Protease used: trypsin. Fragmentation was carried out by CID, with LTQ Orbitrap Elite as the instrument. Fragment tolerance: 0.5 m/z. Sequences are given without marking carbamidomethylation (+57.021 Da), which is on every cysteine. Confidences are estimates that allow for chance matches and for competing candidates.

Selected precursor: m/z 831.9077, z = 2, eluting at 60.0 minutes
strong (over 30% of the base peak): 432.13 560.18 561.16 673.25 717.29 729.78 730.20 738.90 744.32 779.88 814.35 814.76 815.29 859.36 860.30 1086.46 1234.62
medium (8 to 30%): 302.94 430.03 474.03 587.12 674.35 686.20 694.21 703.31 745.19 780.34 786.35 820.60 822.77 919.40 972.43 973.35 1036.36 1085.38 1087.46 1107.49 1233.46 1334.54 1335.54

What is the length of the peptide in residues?
Residue count: 15.

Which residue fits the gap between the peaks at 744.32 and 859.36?
The residue matching the gap of 115.04 is aspartate (D), residue mass 115.03.

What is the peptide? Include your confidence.
SVAATM[Oxidation]NLDALQEQR (0.99)

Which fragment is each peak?
- b5 or y7++, 430.03
- y3, 432.13
- y4, 560.18
- y4 iso1, 561.16
- y5, 673.25
- y12-H2O++, 694.21
- y12++, 703.31
- y13++, 738.90
- y6, 744.32
- y6 iso1, 745.19
- b8-H2O, 786.35
- parent-H2O++, 822.77
- y7, 859.36
- y7 iso1, 860.30
- b9, 919.40
- y8, 972.43
- b11-H2O, 1085.38
- y9, 1086.46
- y9 iso1, 1087.46
- y10, 1233.46
- y11, 1334.54
- y11 iso1, 1335.54

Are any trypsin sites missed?
There are none.

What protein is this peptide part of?
Putative membrane protein YqiK (GGI64_002914, A0A7Z0IYJ2, Rhizobium leguminosarum), residues 137 to 151; number of other genes with the same peptide: 20.

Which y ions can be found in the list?
y3, y4, y5, y6, y7, y8, y9, y10, y11, y12 and y13.

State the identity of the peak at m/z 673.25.
m/z 673.25 is labelled y5, which refers to the last 5 residues (LQEQR), charge 1+.